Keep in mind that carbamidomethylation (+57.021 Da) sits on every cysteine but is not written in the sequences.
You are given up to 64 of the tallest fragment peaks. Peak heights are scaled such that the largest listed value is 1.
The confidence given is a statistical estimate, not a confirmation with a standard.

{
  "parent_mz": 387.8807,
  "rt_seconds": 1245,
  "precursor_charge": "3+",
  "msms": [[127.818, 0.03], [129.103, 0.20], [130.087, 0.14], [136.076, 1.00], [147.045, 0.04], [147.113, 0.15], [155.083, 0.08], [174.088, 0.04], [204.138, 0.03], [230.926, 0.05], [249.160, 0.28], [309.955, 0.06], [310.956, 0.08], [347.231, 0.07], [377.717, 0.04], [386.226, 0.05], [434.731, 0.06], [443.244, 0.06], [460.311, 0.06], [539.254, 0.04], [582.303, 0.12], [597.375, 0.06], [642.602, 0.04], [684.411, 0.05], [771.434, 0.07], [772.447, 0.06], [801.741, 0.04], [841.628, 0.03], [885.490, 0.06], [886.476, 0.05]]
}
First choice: YINSSHLSLK 0.99
Formula: C52H84N14O16
Theoretical neutral mass: 1160.6190 Da
Share of listed intensity explained: 75%
Bond coverage: 7 of 9
Peak annotations:
147.11	y1
347.23	y3
460.31	y4
597.38	y5
684.41	y6
771.43	y7
386.23	y7 2+
885.49	y8
443.24	y8 2+
129.10	y1-H2O
130.09	y1-NH3
377.72	y7-NH3 2+
434.73	y8-NH3 2+
249.16	a2
136.08	immonium Y

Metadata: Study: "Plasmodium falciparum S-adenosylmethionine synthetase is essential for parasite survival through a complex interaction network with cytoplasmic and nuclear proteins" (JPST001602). Sample conditions: organism: Plasmodium falciparum; strain: NF54; extract: streptavidin pull-down of biotinylated proteins; method: nanoLC-MS/MS Orbitrap Exploris 480 DDA positive mode. Protein digestion was performed with trypsin. Precursors were fragmented using HCD.